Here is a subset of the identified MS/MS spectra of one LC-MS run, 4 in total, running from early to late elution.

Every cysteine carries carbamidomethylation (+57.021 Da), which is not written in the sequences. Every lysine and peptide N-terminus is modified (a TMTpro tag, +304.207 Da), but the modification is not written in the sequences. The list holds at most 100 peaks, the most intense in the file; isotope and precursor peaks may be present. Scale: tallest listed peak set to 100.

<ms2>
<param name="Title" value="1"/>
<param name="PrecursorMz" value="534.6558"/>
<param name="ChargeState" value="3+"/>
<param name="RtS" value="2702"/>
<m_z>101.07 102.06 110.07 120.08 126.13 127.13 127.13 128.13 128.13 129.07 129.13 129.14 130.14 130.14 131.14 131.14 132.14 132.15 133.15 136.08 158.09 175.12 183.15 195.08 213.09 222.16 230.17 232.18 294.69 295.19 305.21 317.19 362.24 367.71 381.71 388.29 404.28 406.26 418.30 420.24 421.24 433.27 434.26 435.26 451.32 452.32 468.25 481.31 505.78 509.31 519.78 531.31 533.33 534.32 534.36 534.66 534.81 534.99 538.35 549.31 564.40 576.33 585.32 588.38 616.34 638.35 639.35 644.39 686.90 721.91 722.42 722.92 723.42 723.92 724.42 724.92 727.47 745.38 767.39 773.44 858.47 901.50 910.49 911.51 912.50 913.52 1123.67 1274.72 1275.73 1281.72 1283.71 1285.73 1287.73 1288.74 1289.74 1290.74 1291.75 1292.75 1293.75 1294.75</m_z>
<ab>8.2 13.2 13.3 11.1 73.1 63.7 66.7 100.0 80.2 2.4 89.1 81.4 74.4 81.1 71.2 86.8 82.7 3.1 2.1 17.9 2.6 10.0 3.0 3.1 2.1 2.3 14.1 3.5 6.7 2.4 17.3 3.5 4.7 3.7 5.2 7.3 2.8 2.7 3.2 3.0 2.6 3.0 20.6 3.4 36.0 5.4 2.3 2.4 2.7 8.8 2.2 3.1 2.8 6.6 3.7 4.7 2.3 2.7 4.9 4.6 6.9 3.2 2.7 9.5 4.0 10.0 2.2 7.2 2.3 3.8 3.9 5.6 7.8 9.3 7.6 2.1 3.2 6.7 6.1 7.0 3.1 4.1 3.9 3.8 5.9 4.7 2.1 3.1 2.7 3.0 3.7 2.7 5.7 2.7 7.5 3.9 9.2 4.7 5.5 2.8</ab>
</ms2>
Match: GRDEIYLK
Estimated confidence: very high
Monoisotopic mass: 1600.9434 Da; Observed mass: 1600.946 Da
Marked peaks: reporter ion 128.13, reporter ion 129.13, reporter ion 131.14, reporter ion 132.14, reporter ion 129.14, reporter ion 130.14, reporter ion 128.13, reporter ion 130.14, reporter ion 126.13, reporter ion 131.14, reporter ion 127.13, reporter ion 127.13, y1+ 451.32, immonium Y 136.08, tag ion 305.21, immonium E 102.06, y2+ 564.40, b4-NH3+ 745.38, y1+ 13C 452.32, b4++ 381.71, b1+ 362.24, precursor+++ 534.66, b3-NH3+ 616.34, b3++ 317.19, y3+ 727.47, b7++ 576.33, reporter ion 132.15, b5-NH3+ 858.47, precursor+++ 13C 534.99, b6++ 519.78, reporter ion 133.15

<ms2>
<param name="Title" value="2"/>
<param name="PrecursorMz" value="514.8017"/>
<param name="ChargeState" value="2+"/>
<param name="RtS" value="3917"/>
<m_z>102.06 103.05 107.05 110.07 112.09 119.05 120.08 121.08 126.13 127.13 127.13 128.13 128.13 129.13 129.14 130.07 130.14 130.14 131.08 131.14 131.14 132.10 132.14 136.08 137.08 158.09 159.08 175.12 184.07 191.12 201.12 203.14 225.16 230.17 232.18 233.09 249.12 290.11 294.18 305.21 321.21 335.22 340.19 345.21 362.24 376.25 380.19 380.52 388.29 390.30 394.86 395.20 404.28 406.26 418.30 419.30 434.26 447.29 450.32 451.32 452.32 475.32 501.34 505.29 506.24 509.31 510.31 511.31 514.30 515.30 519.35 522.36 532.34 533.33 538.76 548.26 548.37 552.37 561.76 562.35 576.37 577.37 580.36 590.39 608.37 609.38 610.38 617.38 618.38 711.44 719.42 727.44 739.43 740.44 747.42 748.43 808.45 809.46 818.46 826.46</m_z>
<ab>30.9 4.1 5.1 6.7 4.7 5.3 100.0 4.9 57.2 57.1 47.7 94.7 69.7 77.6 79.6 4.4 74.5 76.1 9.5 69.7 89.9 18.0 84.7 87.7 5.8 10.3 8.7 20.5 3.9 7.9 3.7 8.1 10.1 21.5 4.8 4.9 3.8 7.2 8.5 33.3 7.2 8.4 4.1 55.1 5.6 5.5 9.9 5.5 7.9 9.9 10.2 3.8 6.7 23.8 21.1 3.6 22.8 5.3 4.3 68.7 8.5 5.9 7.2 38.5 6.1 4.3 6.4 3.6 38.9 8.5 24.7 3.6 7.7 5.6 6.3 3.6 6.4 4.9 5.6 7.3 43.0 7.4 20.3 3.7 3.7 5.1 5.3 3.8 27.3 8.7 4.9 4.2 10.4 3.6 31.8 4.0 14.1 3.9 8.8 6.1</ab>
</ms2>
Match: TIGYSAL
Estimated confidence: high
Monoisotopic mass: 1027.5875 Da; Observed mass: 1027.589 Da
Marked peaks: reporter ion 128.13, reporter ion 131.14, immonium Y 136.08, reporter ion 132.14, reporter ion 129.14, reporter ion 129.13, reporter ion 130.14, reporter ion 130.14, reporter ion 131.14, reporter ion 128.13, reporter ion 126.13, reporter ion 127.13, reporter ion 127.13, b3+ 576.37, tag ion 305.21, b2+ 519.35, b1+ 406.26, b5-H2O+ 808.45, b4+ 739.43, a4+ 711.44, y2+ 203.14, b3+ 13C 577.37, b2-H2O+ 501.34, a3+ 548.37, b5+ 826.46, immonium Y 13C 137.08, b4+ 13C 740.44

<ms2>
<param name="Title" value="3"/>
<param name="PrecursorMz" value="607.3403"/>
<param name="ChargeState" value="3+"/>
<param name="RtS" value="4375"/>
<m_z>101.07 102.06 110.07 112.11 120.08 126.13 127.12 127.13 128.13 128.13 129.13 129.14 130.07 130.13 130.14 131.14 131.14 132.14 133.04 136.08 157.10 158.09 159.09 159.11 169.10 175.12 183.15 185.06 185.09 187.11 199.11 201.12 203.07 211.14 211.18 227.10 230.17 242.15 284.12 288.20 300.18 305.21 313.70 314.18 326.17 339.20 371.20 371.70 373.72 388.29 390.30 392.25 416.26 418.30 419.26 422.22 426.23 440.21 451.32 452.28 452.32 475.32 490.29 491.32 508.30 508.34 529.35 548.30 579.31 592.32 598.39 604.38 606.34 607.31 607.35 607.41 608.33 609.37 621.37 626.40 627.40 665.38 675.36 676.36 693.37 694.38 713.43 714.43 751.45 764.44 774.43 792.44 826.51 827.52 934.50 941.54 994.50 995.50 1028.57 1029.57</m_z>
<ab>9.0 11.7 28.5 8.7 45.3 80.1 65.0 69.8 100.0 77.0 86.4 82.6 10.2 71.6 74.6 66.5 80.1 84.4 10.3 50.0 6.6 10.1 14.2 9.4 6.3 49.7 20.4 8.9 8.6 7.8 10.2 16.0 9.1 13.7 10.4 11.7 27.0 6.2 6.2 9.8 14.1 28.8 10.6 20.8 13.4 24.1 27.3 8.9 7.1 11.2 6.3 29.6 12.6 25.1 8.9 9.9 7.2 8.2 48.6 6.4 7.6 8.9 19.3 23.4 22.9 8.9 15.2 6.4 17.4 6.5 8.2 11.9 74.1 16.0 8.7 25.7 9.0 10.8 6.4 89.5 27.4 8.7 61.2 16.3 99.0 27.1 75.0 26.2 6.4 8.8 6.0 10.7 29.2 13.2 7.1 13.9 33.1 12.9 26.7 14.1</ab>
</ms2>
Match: SVDSVSDLSPLQIR
Estimated confidence: very high
Monoisotopic mass: 1819.0012 Da; Observed mass: 1818.999 Da
Marked peaks: reporter ion 128.13, b4+ 693.37, y5+ 626.40, reporter ion 129.13, reporter ion 132.14, reporter ion 129.14, reporter ion 126.13, reporter ion 131.14, reporter ion 128.13, y6+ 713.43, reporter ion 130.14, reporter ion 130.13, reporter ion 127.13, reporter ion 131.14, reporter ion 127.12, b4-H2O+ 675.36, y1+ 175.12, b7+ 994.50, b1+ 392.25, y7+ 826.51, tag ion 305.21, y5+ 13C 627.40, b4+ 13C 694.38, y9+ 1028.57, y6+ 13C 714.43, int PLQ 339.20, b2+ 491.32, int PL-CO 183.15, b4-H2O+ 13C 676.36, int LS 201.12, y4+ 529.35, y9+ 13C 1029.57, y8+ 941.54, int PL 211.14, y7+ 13C 827.52, b7+ 13C 995.50, y3+ 416.26, y5-NH3+ 609.37, b5+ 792.44, y5++ 313.70, y1-NH3+ 158.09, y2+ 288.20, int SV-CO 159.11, int DS 203.07, immonium Q 101.07, int DS-H2O 185.06, a5+ 764.44, a4+ 665.38, int SP 185.09, int SV 187.11, int SPLQ 426.23, int SP-CO 157.10, int PLQI 452.28, int SV-H2O 169.10, int LQ 242.15, b5-H2O+ 774.43

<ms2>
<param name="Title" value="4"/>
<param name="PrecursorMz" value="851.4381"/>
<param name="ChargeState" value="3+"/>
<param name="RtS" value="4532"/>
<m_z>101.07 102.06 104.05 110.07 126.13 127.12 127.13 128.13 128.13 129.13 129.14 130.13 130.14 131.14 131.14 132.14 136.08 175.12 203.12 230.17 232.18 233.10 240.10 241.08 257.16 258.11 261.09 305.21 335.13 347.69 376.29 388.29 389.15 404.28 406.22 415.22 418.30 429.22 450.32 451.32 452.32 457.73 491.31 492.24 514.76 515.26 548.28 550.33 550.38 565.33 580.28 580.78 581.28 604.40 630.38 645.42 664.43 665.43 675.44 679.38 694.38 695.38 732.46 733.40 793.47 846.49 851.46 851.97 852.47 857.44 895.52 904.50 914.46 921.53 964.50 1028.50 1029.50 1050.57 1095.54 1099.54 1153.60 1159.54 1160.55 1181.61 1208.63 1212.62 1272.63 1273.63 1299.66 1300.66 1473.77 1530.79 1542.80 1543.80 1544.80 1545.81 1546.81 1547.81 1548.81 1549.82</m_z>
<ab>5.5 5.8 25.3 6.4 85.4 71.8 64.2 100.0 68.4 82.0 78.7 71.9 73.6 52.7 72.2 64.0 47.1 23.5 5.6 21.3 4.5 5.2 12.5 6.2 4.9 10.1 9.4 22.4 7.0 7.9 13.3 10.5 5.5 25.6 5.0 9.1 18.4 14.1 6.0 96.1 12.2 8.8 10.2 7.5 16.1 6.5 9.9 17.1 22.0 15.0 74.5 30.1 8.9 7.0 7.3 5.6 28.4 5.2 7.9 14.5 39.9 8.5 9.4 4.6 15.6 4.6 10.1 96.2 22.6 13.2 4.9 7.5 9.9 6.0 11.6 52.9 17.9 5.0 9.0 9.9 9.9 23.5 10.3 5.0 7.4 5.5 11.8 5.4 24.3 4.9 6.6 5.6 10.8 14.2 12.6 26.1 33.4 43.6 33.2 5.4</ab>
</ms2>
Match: LM[Oxidation]EYGNMLVMEQENVK
Estimated confidence: very high
Monoisotopic mass: 2551.2981 Da; Observed mass: 2551.292 Da
Marked peaks: reporter ion 128.13, y1+ 451.32, reporter ion 126.13, reporter ion 129.13, reporter ion 129.14, reporter ion 130.14, reporter ion 131.14, reporter ion 130.13, reporter ion 127.12, reporter ion 128.13, reporter ion 127.13, reporter ion 132.14, b6+ 1028.50, reporter ion 131.14, immonium Y 136.08, b3+ 694.38, y3+ 664.43, immonium M 104.05, b7+ 1159.54, tag ion 305.21, y2+ 550.38, b1+ 418.30, b6+ 13C 1029.50, y4+ 793.47, b2+ 565.33, b4+ 857.44, y1+ 13C 452.32, b8+ 1272.63, b6-CH4SO+ 964.50, b7+ 13C 1160.55, b5+ 914.46, b7-CH4SO+ 1095.54, b3+ 13C 695.38, y5-NH3+ 904.50, b8-CH4SO+ 1208.63, b3-CH4SO+ 630.38, int YGN 335.13, y5+ 921.53, immonium E 102.06, int MEQ 389.15, immonium Q 101.07, b8+ 13C 1273.63, y3+ 13C 665.43, y7+ 1181.61, y6+ 1050.57
Further peaks fit a co-eluting peptide: VSLAGYEEYIVR [z=2] - y1+ 175.12, b2+ 491.31, y4+ 550.33, b3+ 604.40, b4+ 675.44, y5+ 679.38, b5+ 732.46, b6+ 895.52, y9+ 1099.54, b8+ 1153.60, y10+ 1212.62, y11+ 1299.66

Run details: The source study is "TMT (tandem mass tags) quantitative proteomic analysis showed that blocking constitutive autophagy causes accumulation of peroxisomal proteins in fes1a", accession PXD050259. The sample was prepared from Arabidopsis thaliana. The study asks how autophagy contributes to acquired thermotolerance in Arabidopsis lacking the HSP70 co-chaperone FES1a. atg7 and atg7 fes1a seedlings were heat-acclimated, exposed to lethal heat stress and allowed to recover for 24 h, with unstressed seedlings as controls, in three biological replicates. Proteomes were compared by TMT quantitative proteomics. The sample: material: seedlings; medium: MS solid medium. Proteolytic enzyme: trypsin. MS2 spectra: HCD, acquired on Q Exactive HF.